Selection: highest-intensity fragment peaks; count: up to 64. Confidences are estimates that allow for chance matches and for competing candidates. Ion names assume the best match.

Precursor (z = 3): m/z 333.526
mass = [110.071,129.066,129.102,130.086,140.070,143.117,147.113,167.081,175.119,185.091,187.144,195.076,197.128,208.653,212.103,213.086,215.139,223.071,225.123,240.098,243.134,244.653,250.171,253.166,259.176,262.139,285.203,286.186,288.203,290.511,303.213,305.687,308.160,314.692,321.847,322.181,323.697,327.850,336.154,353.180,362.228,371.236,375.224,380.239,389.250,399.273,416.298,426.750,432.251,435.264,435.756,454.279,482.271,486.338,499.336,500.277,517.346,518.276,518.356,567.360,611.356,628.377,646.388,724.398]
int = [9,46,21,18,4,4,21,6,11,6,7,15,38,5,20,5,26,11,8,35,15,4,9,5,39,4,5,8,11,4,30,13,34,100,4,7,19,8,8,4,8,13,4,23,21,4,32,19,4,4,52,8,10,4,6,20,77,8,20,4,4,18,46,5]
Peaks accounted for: [(175.12, "y1"), (303.21, "y2"), (416.30, "y3"), (208.65, "y3++"), (517.35, "y4"), (259.18, "y4++"), (646.39, "y5"), (323.70, "y5++"), (380.24, "y6++"), (240.10, "b2"), (353.18, "b3"), (285.20, "y2-H2O"), (286.19, "y2-NH3"), (399.27, "y3-NH3"), (499.34, "y4-H2O"), (250.17, "y4-H2O++"), (628.38, "y5-H2O"), (314.69, "y5-H2O++"), (371.24, "y6-H2O++"), (435.26, "y7-H2O++"), (435.76, "y7-NH3++"), (223.07, "b2-NH3"), (336.15, "b3-NH3"), (212.10, "a2"), (327.85, "precursor-NH3+++"), (187.14, "int TL-CO"), (197.13, "int TL-H2O"), (215.14, "int TL"), (225.12, "int LE-H2O"), (243.13, "int LE")]
Assignment: (pyro)-QQLETLKR
Confidence: 0.99
Matched intensity: 64%; Bond coverage: 6 of 7; Taxon: Homo sapiens

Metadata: The sample was sourced from Homo sapiens. The digestion used trypsin. The spectra were recorded with HCD fragmentation.